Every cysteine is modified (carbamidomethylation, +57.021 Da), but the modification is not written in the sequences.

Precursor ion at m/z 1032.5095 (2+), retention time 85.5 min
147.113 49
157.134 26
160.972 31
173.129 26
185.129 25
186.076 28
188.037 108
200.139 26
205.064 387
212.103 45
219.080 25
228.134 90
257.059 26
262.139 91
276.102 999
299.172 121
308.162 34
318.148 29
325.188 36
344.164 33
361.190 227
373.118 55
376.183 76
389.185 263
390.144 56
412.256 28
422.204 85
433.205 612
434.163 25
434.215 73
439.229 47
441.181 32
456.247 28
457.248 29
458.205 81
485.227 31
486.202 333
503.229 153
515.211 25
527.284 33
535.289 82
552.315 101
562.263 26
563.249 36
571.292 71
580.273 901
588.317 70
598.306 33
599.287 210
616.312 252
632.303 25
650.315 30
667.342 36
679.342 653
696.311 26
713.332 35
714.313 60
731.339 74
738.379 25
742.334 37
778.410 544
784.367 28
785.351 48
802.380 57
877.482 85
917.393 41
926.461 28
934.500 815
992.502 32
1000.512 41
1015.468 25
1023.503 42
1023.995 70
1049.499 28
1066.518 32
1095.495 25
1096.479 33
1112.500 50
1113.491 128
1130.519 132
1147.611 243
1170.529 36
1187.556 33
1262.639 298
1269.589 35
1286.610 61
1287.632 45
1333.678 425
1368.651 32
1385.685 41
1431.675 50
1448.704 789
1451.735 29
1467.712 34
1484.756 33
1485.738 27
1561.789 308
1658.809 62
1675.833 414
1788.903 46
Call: GM[+15.9949]ALNLDADNVGVVVFGNDK - firm
Modifications: oxidation on M2 | Calculated mass: 2062.9994 Da | Precursor error: +2.5 ppm | Share of listed intensity explained: 88% | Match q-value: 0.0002 | Observed mass: 2063.004 Da
Assigned peaks:
147.11: y1
262.14: y2
376.18: y3
433.21: y4
580.27: y5
679.34: y6
778.41: y7
877.48: y8
934.50: y9
1147.61: y11
1262.64: y12
1333.68: y13
667.34: y13++
1448.70: y14
1561.79: y15
1675.83: y16
1788.90: y17
205.06: b2
276.10: b3
389.19: b4
503.23: b5
616.31: b6
731.34: b7
802.38: b8
1130.52: b11
1286.61: b13
1385.69: b14
1484.76: b15
562.26: y5-H2O
563.25: y5-NH3
1431.68: y14-NH3
1658.81: y16-NH3
212.10: b3-CH4SO
325.19: b4-CH4SO
439.23: b5-CH4SO
486.20: b5-NH3
552.32: b6-CH4SO
598.31: b6-H2O
599.29: b6-NH3
713.33: b7-H2O
714.31: b7-NH3
738.38: b8-CH4SO
784.37: b8-H2O
785.35: b8-NH3
1066.52: b11-CH4SO
1112.50: b11-H2O
1113.49: b11-NH3
1269.59: b13-NH3
1368.65: b14-NH3
1467.71: b15-NH3
361.19: a4
588.32: a6
1000.51: parent-CH4SO++
1023.50: parent-H2O++
1024.00: parent-NH3++
157.13: int(AL-CO)
185.13: int(AL)
200.14: int(LN-CO)
219.08: int(M[+15.9949]A)
228.13: int(LN)
299.17: int(ALN)
412.26: int(ALNL)
456.25: int(LNLD)

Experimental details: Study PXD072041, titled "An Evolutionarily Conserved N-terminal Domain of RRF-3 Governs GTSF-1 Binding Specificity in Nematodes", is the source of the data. Species in the dataset: Caenorhabditis briggsae and Pristionchus pacificus. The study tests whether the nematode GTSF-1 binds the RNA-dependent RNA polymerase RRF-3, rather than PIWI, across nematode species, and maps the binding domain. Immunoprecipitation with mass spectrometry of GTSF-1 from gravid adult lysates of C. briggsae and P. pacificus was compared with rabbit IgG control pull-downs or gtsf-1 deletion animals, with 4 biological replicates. Sample conditions: material: whole animals (gravid adults); genotype: wild type; treatment: IgG control (rabbit IgG); time: adult; extract: immunoprecipitation. The peptides result from digestion with trypsin. Instrument = Q Exactive Plus; fragmentation = HCD.